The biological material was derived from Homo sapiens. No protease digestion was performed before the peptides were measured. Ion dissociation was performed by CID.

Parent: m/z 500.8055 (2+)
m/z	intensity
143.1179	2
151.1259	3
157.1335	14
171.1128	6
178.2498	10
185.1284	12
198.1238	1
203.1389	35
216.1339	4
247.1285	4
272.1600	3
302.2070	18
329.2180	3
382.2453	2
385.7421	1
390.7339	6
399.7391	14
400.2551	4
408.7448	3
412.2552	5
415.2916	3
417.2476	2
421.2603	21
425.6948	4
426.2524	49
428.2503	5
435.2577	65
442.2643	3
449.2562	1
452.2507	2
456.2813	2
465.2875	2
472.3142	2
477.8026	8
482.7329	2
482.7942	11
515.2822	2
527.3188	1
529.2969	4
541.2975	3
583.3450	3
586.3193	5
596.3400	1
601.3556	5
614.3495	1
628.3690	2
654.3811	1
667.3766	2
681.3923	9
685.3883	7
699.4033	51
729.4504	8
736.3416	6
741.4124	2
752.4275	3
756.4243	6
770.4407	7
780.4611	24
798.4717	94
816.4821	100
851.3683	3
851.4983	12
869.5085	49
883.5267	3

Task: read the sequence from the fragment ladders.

Taking the precursor at m/z 500.8055 with its charge of 2+, we get a neutral mass of 999.596 Da.

In the y series, reading runs from the C-terminus and begins at water plus a proton (19.018):
y2 203.1389: +184.1211 = a mass that would fit A + L/I
y3 302.2070: +99.0681 = V
y4 415.2916: +113.0846 = L/I
y5 472.3142: +57.0226 = G
y6 601.3556: +129.0414 = E
y7 729.4504: +128.0948 = K
y8 816.4821: +87.0317 = S
From the last y ion to the whole peptide (MH+): 184.12 = a mass that would fit A + L/I

b series from the N-terminal end, starting value H+ (1.007):
b2 185.1284: +184.1211 = a mass that would fit A + L/I
b3 272.1600: +87.0316 = S
b4 400.2551: +128.0951 = K
b5 529.2969: +129.0418 = E
b6 586.3193: +57.0224 = G
b7 699.4033: +113.0840 = L/I
b8 798.4717: +99.0684 = V
b9 869.5085: +71.0368 = A
Last b -> MH+ - H2O (whole peptide): 113.08 = L/I

Combined: <gap 184.1211>SKEGLVAL. These steps give only the mass of each gap. Mass does not tell L from I, so L stands for either.

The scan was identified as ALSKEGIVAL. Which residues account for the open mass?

- AL: calculated 184.121, observed 184.1211
Whole peptide: calculated 999.596 Da, measured 999.596.

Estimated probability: 99%
Fragment matches: 143.1179 is GI-CO internal; 157.1335 is a2; 171.1128 is GI internal; 185.1284 is b2; 198.1238 is SK-H2O internal; 203.1389 is y2; 216.1339 is SK internal; 272.1600 is b3; 302.2070 is y3; 329.2180 is LSK internal; 382.2453 is b4-H2O; 390.7339 is b8-H2O++; 399.7391 is b8++; 400.2551 is b4; 408.7448 is y8++; 415.2916 is y4; 426.2524 is b9-H2O++; 428.2503 is KEGI internal; 435.2577 is b9++; 456.2813 is y9-H2O++; 465.2875 is y9++; 472.3142 is y5; 529.2969 is b5; 583.3450 is y6-H2O; 586.3193 is b6; 601.3556 is y6; 681.3923 is b7-H2O; 699.4033 is b7; 729.4504 is y7; 780.4611 is b8-H2O; 798.4717 is b8; 816.4821 is y8; 851.4983 is b9-H2O; 869.5085 is b9